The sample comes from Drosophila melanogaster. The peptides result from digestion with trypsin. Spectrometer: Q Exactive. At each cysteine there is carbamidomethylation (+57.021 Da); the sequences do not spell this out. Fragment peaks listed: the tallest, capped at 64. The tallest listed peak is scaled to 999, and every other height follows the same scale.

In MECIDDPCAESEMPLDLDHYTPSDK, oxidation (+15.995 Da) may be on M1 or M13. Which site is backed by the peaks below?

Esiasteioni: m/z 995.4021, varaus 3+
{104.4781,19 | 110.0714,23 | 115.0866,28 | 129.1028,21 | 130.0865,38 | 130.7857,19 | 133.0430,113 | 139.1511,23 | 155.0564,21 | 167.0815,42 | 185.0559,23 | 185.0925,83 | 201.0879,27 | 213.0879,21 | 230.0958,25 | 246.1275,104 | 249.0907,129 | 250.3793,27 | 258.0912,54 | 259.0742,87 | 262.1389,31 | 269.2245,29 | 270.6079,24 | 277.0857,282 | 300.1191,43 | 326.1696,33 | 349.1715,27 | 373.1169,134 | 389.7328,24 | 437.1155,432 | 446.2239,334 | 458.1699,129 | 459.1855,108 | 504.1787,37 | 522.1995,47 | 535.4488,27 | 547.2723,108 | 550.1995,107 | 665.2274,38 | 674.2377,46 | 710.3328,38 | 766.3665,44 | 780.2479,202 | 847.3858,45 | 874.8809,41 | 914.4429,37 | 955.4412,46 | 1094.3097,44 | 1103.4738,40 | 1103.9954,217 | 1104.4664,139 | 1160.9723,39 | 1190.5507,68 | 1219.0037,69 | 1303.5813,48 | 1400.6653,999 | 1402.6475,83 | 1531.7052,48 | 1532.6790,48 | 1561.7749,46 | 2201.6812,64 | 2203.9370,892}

The peptide is M[Oxidation]ECIDDPCAESEMPLDLDHYTPSDK; the site is M1. b(2) at 277.0857, b(3) at 437.1155 and b(6) at 780.2479 can be explained by M1 but not by M13.

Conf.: confident, 99%
Explained peaks:
1400.6653	y(12)
437.1155	b(3)
446.2239	y(4)
277.0857	b(2)
780.2479	b(6)
373.1169	b(3)-CH4SO
249.0907	a(2)
458.1699	internal PCAE
133.0430	immonium C(cam)
547.2723	y(5)
550.1995	b(4)
259.0742	b(2)-H2O
185.0925	internal PS
258.0912	internal PC
1531.7052	y(13)
847.3858	y(7)
766.3665	y(13)++
300.1191	internal PSD
167.0815	internal PS-H2O
130.0865	y(1)-NH3
665.2274	b(5)
710.3328	y(6)
504.1787	internal CIDD
326.1696	internal PLD
262.1389	y(2)
349.1715	y(3)
201.0879	internal AE
230.0958	internal PC-CO
110.0714	immonium H
213.0879	b(2)-CH4SO
129.1028	y(1)-H2O